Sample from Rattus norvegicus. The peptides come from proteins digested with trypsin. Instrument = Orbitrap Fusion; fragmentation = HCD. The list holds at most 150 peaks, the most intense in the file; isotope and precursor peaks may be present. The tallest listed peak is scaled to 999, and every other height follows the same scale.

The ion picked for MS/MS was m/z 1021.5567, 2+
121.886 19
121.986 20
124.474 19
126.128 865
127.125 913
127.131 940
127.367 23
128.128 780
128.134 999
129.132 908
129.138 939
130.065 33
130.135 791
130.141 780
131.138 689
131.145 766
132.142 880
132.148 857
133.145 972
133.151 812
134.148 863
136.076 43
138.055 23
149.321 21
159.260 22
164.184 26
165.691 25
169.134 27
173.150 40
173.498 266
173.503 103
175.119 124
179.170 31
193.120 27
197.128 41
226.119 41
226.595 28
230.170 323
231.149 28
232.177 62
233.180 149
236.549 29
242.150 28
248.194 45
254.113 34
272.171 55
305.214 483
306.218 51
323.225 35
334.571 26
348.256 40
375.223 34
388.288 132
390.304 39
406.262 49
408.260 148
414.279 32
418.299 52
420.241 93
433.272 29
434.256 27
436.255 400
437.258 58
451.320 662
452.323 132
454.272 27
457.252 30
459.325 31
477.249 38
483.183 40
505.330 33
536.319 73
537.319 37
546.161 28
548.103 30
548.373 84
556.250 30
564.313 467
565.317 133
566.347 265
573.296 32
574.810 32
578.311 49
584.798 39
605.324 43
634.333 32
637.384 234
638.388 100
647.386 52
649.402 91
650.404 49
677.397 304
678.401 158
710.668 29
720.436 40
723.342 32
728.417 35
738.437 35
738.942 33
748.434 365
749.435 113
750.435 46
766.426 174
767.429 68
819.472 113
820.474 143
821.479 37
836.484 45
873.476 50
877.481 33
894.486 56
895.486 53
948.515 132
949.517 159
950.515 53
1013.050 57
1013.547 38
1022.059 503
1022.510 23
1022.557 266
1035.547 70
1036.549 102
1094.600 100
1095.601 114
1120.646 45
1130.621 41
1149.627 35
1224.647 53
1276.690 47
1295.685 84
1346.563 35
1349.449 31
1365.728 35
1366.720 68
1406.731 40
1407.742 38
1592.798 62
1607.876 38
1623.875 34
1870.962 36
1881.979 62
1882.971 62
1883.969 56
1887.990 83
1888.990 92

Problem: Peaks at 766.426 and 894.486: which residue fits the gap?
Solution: The gap is 128.060, which matches glutamine (Q), residue mass 128.059.

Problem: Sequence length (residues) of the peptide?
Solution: Residues: 13.

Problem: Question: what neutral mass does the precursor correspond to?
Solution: 2041.099 Da, which is the difference m/z − 1.00728 multiplied by 2.

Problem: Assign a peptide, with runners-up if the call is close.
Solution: (+304.21)-MQLAAESLQEADK(+304.21) (0.99)

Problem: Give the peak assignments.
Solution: reporter = 126.13; reporter = 127.13; reporter = 127.13; reporter = 128.13; reporter = 128.13; reporter = 129.13; reporter = 129.14; reporter = 130.14; reporter = 130.14; reporter = 131.14; reporter = 131.15; reporter = 132.14; reporter = 132.15; reporter = 133.15; reporter = 133.15; reporter = 134.15; internal-QL = 242.15; intact tag = 305.21; intact tag isotope = 306.22; a1 = 408.26; b1 = 436.26; b1 isotope = 437.26; y1 = 451.32; y1 isotope = 452.32; a2 = 536.32; a2 isotope = 537.32; b2 = 564.31; b2 isotope = 565.32; y2 = 566.35; y3 = 637.38; y3 isotope = 638.39; a3 = 649.40; a3 isotope = 650.40; b3 = 677.40; b3 isotope = 678.40; a4 = 720.44; b4 = 748.43; b4 isotope = 749.44; b4 2nd isotope = 750.44; y4 = 766.43; y4 isotope = 767.43; b5 = 819.47; y5 = 894.49; y5 isotope = 895.49; b6 = 948.52; b6 isotope = 949.52; b6 2nd isotope = 950.52; prec-NH3 2+ = 1013.05; prec-NH3 2+ isotope = 1013.55; b7 = 1035.55; y7 = 1094.60; y7 isotope = 1095.60; b8-H2O = 1130.62; b9 = 1276.69; y10 = 1365.73

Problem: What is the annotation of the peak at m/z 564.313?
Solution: At m/z 564.313 the ion is b2, which denotes the first 2 residues (MQ), charge 1+.

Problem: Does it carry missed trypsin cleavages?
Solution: No missed sites.